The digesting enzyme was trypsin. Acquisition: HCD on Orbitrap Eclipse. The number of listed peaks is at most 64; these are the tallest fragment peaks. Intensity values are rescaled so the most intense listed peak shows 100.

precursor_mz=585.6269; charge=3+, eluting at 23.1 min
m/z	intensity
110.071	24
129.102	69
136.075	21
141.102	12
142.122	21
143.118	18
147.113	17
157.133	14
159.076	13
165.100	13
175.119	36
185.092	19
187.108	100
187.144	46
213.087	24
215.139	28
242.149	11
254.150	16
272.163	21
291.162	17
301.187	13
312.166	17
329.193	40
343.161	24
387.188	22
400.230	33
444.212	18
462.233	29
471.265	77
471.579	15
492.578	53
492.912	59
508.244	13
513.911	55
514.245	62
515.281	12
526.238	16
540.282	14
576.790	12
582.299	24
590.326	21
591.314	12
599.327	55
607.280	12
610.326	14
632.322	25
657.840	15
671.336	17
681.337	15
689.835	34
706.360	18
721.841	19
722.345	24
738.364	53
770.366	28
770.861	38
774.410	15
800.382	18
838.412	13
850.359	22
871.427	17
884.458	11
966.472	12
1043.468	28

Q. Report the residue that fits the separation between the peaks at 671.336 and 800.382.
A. The observed gap, 129.046, agrees with the residue mass of glutamate (E), 129.043.

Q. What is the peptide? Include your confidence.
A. KVQAEDEAN(deam)GLQAAPGR
Chance of being right: 0.95

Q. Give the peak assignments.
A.
175.12 y1
329.19 y3
165.10 y3^2+
400.23 y4
471.27 y5
599.33 y6
884.46 y9
671.34 b6
800.38 b7
1043.47 b10
312.17 y3-NH3
582.30 y6-NH3

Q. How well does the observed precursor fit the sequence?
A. Expected m/z 585.6271; deviation -0.4 ppm.

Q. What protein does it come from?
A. CAP-Gly domain-containing linker protein 1 (Clip1, Q922J3), residues 127 to 143.

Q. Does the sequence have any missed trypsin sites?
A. 1 missed: after K1.